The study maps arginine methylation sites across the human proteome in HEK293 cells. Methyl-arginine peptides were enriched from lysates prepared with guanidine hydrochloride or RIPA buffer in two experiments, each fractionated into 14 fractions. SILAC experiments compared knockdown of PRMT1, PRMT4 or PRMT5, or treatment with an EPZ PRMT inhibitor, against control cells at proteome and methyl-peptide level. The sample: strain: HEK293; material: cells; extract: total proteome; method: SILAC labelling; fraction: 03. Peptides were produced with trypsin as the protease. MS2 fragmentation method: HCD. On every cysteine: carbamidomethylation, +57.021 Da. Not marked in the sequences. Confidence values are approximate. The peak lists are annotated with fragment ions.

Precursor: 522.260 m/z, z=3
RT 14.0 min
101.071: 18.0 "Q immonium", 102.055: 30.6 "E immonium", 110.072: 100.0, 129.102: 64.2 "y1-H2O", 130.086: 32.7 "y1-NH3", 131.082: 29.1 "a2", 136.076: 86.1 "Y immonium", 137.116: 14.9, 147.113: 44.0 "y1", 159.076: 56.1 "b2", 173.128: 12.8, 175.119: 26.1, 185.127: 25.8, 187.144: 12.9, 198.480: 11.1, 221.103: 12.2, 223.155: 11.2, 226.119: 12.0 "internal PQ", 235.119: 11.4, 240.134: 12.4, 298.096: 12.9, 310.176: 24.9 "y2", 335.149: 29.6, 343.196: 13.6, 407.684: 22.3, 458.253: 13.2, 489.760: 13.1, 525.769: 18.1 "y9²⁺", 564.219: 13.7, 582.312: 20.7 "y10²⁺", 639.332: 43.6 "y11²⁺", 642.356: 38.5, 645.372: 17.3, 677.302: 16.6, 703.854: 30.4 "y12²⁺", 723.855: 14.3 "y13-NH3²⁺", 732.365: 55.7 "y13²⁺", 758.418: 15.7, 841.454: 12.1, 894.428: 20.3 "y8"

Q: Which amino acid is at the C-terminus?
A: K = lysine.

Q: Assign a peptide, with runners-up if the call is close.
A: TGENLRPQNGSTYK
Certainty: 99%

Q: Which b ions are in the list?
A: b2.

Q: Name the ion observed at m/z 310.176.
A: m/z 310.176 = y2; the last 2 residues (YK), charge 1+.